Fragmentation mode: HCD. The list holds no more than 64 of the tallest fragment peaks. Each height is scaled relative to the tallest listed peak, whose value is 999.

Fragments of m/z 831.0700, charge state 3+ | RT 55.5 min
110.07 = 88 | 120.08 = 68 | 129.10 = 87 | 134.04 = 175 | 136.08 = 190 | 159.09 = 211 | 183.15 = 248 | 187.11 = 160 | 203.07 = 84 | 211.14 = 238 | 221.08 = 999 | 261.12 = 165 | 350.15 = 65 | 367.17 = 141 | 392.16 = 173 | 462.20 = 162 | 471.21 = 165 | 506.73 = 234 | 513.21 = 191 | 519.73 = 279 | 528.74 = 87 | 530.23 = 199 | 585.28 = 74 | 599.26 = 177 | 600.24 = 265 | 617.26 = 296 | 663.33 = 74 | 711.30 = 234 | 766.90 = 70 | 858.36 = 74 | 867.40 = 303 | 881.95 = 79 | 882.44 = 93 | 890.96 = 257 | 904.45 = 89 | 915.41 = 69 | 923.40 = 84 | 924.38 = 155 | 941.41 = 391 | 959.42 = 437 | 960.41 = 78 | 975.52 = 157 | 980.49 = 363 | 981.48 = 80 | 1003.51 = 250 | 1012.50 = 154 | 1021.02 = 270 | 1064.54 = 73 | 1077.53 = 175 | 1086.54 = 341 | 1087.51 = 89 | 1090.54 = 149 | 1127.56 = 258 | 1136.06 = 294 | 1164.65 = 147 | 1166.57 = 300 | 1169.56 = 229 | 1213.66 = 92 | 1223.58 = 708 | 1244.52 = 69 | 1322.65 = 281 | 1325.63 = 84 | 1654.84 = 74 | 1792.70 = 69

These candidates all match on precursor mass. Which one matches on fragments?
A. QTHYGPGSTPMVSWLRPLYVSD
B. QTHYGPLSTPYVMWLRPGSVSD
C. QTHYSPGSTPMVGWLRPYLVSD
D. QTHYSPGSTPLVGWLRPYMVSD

Final answer: D, QTHYSPGSTPLVGWLRPYMVSD. Per candidate, the matched b and y ions number 8 for A, 8 for B, 12 for C and 24 for D.

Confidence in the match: high, 99%
Annotation:
H immonium 110.07
y1 134.04
Y immonium 136.08
W immonium 159.09
internal PL-CO 183.15
internal VS 187.11
y2-H2O 203.07
internal PL 211.14
y2 221.08
internal PY 261.12
b3-NH3 350.15
b3 367.17
internal PYM 392.16
b9-H2O^2+ 471.21
b4-NH3 513.21
b10-H2O^2+ 519.73
b10^2+ 528.74
b4 530.23
b11^2+ 585.28
b5-H2O 599.26
b5-NH3 600.24
b5 617.26
b13^2+ 663.33
y6 711.30
y13^2+ 766.90
b8 858.36
y7 867.40
b16-H2O^2+ 881.95
b16-NH3^2+ 882.44
b16^2+ 890.96
b9-H2O 941.41
b9 959.42
y8 980.49
y18^2+ 981.48
b18-NH3^2+ 1012.50
b18^2+ 1021.02
b19-H2O^2+ 1077.53
b19^2+ 1086.54
b20-NH3^2+ 1127.56
b20^2+ 1136.06
y9 1166.57
b11 1169.56
y10 1223.58
y11 1322.65
b13 1325.63